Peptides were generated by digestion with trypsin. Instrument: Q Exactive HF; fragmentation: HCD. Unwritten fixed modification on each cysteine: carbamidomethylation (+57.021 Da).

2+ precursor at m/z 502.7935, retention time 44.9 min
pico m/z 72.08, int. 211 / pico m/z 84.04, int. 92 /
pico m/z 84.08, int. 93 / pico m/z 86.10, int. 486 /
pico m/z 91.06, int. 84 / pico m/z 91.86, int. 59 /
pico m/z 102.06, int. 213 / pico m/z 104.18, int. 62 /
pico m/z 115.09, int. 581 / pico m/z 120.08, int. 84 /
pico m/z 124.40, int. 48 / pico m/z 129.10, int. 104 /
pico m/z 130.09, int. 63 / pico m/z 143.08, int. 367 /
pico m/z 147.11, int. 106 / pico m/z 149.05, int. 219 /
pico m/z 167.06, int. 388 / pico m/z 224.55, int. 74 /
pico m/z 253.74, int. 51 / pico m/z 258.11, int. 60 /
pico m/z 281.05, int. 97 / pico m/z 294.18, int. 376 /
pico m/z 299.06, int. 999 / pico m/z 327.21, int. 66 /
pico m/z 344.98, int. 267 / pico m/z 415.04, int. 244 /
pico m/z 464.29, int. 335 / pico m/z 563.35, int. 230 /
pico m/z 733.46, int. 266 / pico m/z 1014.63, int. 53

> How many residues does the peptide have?
10 amino acid residues.

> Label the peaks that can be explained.
y1 +K (147.11); y2 +F (294.18); y4 +GI (464.29); y5 +V (563.35); y7 +GL (733.46); b2 +AA (143.08); y1-18 (129.10); y1-17 (130.09); a2 (115.09); int AEG (258.11); int GLVG (327.21); imm(V) (72.08); imm(E-18) (84.04); imm(K-17) (84.08); imm(L/I) (86.10); imm(E) (102.06); imm(F) (120.08)

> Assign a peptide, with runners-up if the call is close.
1. AAEGLVGIFK, 99%

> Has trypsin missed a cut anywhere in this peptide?
None present.